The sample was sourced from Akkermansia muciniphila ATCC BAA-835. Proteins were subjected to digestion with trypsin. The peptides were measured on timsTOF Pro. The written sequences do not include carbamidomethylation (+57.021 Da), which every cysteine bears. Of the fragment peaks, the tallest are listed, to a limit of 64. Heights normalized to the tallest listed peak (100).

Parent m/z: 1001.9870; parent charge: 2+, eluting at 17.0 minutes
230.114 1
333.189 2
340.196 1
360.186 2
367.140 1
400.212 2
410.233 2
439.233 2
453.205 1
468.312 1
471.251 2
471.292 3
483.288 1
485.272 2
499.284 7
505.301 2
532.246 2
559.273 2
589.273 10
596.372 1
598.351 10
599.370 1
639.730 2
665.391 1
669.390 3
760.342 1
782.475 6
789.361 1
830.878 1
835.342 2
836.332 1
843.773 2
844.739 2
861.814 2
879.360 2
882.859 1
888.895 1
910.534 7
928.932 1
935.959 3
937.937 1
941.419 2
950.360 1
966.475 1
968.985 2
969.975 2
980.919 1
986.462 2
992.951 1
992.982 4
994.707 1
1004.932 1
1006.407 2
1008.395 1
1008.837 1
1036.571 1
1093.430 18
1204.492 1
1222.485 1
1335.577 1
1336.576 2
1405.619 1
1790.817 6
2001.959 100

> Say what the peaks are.
410.233: b5-H2O
471.292: a6
499.284: b6
532.246: y4
589.273: y5
598.351: b7
669.390: b8
782.475: b9
835.342: y7
910.534: b10
992.982: prec-H2O^2+
1006.407: y9
1036.571: b12-H2O
1093.430: y10
1405.619: y13
1790.817: y18

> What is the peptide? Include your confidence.
LVSGAAVALQSGNDMGPEMR
Posterior probability: 99%

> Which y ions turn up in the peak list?
y4, y5, y7, y9, y10, y13 and y18.